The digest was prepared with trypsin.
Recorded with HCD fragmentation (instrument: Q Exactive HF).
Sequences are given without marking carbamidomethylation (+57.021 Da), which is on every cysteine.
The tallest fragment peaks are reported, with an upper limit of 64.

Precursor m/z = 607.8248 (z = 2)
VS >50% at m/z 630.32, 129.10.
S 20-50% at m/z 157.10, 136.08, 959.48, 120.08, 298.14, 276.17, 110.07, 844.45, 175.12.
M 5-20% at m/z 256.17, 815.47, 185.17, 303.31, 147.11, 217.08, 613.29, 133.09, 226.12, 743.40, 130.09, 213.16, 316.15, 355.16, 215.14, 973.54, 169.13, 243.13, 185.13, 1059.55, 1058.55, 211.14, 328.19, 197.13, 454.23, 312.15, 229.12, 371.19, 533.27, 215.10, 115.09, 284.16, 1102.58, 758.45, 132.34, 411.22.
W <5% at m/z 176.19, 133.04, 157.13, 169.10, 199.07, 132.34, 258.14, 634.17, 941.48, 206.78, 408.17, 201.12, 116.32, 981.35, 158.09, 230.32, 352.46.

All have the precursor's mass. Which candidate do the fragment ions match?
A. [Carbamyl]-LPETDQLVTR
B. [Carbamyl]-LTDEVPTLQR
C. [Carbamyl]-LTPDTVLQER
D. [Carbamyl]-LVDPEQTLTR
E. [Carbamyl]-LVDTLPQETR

Choice E, [Carbamyl]-LVDTLPQETR.

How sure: 0.85
Ion assignments: 175.12 is y1; 276.17 is y2; 533.27 is y4; 630.32 is y5; 743.40 is y6; 844.45 is y7; 959.48 is y8; 1058.55 is y9; 157.10 is b1; 256.17 is b2; 371.19 is b3; 158.09 is y1-NH3; 613.29 is y5-NH3; 941.48 is y8-H2O; 454.23 is b4-H2O; 129.10 is a1; 197.13 is int. TL-H2O; 199.07 is int. DT-H2O; 211.14 is int. LP; 215.10 is int. VD; 215.14 is int. TL; 217.08 is int. DT; 226.12 is int. PQ; 298.14 is int. VDT-H2O; 316.15 is int. VDT; 355.16 is int. PQE; 1059.55 is y9 M+1